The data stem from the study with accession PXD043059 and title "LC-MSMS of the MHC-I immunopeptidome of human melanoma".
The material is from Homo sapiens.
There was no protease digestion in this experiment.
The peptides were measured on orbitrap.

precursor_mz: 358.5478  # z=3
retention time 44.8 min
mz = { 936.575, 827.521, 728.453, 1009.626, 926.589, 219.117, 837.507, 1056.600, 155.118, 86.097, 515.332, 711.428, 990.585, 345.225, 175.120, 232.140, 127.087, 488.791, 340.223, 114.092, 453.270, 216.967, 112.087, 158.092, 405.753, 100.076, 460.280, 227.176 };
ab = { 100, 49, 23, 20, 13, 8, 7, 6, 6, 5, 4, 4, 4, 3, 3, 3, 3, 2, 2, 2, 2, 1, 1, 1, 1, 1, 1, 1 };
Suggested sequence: M[+15.9949]VVGRGLLGR
Confidence: 99%
PTMs: oxidation on M1 | Theoretical neutral mass: 1072.6175 Da | Error: +3.8 ppm | Intensity explained: 44% | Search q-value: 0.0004 | Protein match: Hydroxyacylglutathione hydrolase, mitochondrial (HAGH, Q16775) | Position in protein: 1-10 | Taxon: Homo sapiens | Order not shown by the fragments: G4-R5, G6-L7
Assignments: 86.097 = L/I immonium | 112.087 = R-NH3 immonium | 158.092 = y1-NH3 | 175.120 = y1 | 219.117 = a2 | 227.176 = internal-LL | 232.140 = y2 | 345.225 = y3 | 405.753 = y8-NH3(2+) | 515.332 = y5 | 711.428 = y7-NH3 | 728.453 = y7 | 827.521 = y8 | 926.589 = y9